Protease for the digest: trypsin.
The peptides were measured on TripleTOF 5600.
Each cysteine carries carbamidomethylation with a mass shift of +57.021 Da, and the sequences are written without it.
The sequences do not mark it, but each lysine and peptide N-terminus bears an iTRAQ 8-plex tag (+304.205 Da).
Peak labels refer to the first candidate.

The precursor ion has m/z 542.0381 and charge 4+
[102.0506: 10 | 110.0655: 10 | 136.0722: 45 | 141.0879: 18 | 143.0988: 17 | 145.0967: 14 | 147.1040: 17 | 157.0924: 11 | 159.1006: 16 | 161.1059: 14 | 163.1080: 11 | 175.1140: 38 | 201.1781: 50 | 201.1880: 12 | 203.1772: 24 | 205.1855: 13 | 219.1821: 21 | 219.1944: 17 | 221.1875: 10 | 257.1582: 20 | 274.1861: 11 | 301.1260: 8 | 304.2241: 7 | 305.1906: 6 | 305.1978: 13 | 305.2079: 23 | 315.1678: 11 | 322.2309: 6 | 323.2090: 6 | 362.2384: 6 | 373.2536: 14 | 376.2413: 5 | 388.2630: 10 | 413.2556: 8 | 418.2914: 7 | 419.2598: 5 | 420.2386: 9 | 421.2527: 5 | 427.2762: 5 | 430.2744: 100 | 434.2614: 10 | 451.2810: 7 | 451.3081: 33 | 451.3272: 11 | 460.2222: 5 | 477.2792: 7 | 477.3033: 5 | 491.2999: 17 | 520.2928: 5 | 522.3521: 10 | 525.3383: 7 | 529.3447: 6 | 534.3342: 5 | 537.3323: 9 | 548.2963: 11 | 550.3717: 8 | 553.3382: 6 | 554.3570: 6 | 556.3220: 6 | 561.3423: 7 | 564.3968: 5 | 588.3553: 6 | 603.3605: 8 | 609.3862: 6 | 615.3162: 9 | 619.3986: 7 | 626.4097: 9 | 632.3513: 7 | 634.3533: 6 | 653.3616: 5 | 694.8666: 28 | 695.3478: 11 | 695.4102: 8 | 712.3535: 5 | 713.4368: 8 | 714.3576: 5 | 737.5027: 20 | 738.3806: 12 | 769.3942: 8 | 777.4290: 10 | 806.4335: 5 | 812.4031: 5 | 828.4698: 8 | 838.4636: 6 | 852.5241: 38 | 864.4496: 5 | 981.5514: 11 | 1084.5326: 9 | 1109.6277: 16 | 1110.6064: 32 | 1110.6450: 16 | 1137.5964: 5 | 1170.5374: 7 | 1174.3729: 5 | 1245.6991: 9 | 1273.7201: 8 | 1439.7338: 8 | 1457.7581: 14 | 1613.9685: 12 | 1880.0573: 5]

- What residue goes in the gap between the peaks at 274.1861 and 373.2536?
  For a gap of 99.0675, the match is valine (V), with residue mass 99.0684.

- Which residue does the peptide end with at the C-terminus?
  R, that is, arginine.

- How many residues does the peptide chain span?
  13 amino acid residues.

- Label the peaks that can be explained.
  274.1861: y2 +VR; 373.2536: y3 +V; 430.2744: y4 +G; 777.4290: y7 +SM[Oxidation]L; 737.5027: b1 +K; 852.5241: b2 +D; 491.2999: b3^2 +E; 1110.6064: b4 +E; 694.8666: b6^2 +YD; 738.3806: b7^2 +S; 257.1582: y2-NH3; 413.2556: y4-NH3; 1457.7581: b7-H2O; 136.0722: Imm-Y

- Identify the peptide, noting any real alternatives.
  KDEEYDSM[Oxidation]LGVVR (0.99)

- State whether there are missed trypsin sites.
  It contains 1, located after K1.

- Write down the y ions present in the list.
  y2, y3, y4 and y7.